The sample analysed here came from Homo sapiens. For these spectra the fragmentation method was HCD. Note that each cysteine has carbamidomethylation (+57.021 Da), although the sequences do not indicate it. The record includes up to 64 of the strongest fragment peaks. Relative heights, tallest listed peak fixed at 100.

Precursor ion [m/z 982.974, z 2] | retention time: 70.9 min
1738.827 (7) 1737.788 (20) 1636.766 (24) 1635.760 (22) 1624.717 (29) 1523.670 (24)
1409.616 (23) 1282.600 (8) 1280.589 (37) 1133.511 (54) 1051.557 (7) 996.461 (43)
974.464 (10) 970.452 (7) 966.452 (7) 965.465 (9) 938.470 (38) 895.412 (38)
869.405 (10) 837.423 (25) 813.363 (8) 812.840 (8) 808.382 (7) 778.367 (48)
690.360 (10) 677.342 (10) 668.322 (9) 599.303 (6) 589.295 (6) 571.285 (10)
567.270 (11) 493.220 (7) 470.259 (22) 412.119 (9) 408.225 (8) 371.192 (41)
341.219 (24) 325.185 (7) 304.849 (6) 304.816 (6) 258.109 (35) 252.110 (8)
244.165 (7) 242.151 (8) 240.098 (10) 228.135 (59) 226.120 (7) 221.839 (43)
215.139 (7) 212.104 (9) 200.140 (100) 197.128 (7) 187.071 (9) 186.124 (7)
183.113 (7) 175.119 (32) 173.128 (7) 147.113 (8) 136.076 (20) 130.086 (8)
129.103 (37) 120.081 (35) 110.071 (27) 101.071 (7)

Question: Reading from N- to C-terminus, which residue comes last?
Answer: Arginine, symbol R.

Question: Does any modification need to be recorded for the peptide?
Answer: No, nothing to report.

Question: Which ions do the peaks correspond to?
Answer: y1 175.119, y4 493.220, y6 677.342, y7 808.382, y8 895.412, y9 996.461, y10 1133.511, y10^2+ 567.270, y11 1280.589, y12 1409.616, y13 1523.670, y14 1624.717, y15 1737.788, y15^2+ 869.405, b2 228.135, b3 341.219, b6-NH3 668.322, a2 200.140, prec-NH3^2+ 974.464, internal-LT-H2O 197.128, internal-LT 215.139, imm(H) 110.071, imm(F) 120.081

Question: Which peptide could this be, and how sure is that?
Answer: NILTNEFHTSMALTGCR (prob. 99%)